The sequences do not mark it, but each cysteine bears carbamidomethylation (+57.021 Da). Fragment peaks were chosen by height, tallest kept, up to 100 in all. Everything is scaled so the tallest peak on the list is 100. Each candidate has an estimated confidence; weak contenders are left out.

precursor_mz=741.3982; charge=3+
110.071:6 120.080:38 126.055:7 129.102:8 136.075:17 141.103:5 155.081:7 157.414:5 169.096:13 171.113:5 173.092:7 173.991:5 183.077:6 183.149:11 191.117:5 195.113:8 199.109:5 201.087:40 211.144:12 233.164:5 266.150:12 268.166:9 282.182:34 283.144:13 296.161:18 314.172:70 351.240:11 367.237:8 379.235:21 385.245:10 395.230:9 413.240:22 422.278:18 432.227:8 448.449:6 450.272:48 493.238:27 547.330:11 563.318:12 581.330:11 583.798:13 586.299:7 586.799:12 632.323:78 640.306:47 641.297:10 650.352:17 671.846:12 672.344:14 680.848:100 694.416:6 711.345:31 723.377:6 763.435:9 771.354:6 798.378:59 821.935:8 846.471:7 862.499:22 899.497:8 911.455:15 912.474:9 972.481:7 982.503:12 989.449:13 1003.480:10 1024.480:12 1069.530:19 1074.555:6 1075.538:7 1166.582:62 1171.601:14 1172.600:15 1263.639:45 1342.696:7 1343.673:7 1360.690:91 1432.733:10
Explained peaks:
y5: 493.238
y6 +F: 640.306
y7 +A: 711.345
y8 +S: 798.378
y9 +L: 911.455
y10 +A: 982.503
y11 +S: 1069.530
y12 +P: 1166.582
y12++: 583.798
y13 +P: 1263.639
y13++: 632.323
y14 +P: 1360.690
y14++: 680.848
b2 +EA: 201.087
b3 +L: 314.172
b4 +V: 413.240
b6 +PA: 581.330
b9 +PLA: 862.499
y14-NH3: 1343.673
y14-H2O++: 671.846
b2-H2O: 183.077
b3-H2O: 296.161
b4-H2O: 395.230
b6-H2O: 563.318
a2: 173.092
a4: 385.245
PA-CO internal: 141.103
PA internal: 169.096
PL-CO internal: 183.149
PP internal: 195.113
PL internal: 211.144
PAP internal: 266.150
VPA internal: 268.166
APL internal: 282.182
PAPL internal: 379.235
PAPLA internal: 450.272
imm F: 120.080
y14-H2O++ 13C: 672.344
Top candidate: EALVPAPLAPPPSALSAFSSSGR (0.99)
Modified residues: none
Elemental formula: C100H160N26O31
Theoretical neutral mass: 2221.1743 Da
Explained intensity: 75%
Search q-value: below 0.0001
Order taken from the database: E1-A2, P5-A6, P7-A9, S19-R23

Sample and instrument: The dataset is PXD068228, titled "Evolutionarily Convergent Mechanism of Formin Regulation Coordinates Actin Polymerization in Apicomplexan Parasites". Sample source (organism): Toxoplasma gondii ME49. Sample conditions: strain: ME49; extract: in-gel tryptic digest. The proteins underwent trypsin digestion. Spectrometer: Orbitrap Eclipse.